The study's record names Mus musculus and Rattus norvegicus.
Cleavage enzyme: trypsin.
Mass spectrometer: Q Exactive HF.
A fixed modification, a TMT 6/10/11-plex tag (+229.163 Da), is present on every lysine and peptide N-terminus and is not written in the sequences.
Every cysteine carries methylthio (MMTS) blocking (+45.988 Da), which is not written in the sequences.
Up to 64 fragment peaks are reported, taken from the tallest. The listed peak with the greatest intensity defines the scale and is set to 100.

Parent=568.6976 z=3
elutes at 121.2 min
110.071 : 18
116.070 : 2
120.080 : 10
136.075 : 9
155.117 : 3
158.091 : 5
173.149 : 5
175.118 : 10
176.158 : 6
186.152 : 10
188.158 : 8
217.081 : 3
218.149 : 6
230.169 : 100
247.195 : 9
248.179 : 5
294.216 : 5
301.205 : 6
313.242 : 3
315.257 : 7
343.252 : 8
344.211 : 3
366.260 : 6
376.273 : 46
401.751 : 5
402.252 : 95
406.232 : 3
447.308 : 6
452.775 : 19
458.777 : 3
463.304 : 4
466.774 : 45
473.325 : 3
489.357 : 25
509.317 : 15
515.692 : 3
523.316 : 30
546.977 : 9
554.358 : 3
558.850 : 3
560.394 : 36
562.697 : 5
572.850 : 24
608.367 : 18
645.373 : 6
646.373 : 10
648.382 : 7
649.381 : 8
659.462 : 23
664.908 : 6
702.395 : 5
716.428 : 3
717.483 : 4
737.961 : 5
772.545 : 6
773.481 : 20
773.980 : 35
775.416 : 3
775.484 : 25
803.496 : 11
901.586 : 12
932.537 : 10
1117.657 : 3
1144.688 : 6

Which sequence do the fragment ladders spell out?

Given a precursor m/z of 568.6976 and a charge of 3+, the neutral mass equals 1703.071 Da.

y series, reading in from the C-terminus, initial value water plus a proton (19.018):
y1 376.273: +357.255 = K(+229.16)
y2 489.357: +113.084 = L/I
y3 560.394: +71.037 = A
y4 659.462: +99.068 = V
y5 772.545: +113.083 = L/I
y6 901.586: +129.041 = E
y8 1117.657: +216.071 = a gap, perhaps D + T, or E + S
Subtract the last y ion from the whole peptide (MH+): 586.42 = K(+229.16) with the terminal +229.16

From a start of one proton (1.007), the b ions read from the N-terminal end:
b 803.496: +802.489 = residues not identified by this step
b 932.537: +129.041 = E
b 1144.688: +212.151 = a gap, perhaps L/I + V
Delta mass, final b ion to full peptide (MH+ minus water): 541.38 = residues not identified by this step

Putting the steps together: K{216.071}ELVALK. This is not a full sequence. Each L may be isoleucine.

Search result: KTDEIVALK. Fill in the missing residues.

216.071: TD, 216.075 by calculation
Its calculated mass is 1703.080 Da, and the precursor gives 1703.071.

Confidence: firm
Ion assignments:
| m/z | ion |
|---|---|
| 217.081 | TD internal |
| 230.169 | whole tag |
| 294.216 | b1^2 |
| 376.273 | y1 |
| 402.252 | b3^2 |
| 466.774 | b4^2 |
| 489.357 | y2 |
| 523.316 | b5^2 |
| 560.394 | y3 |
| 562.697 | parent-H2O^3 |
| 572.850 | b6^2 |
| 608.367 | b7^2 |
| 659.462 | y4 |
| 664.908 | b8^2 |
| 772.545 | y5 |
| 803.496 | b3 |
| 901.586 | y6 |
| 932.537 | b4 |
| 1117.657 | y8 |
| 1144.688 | b6 |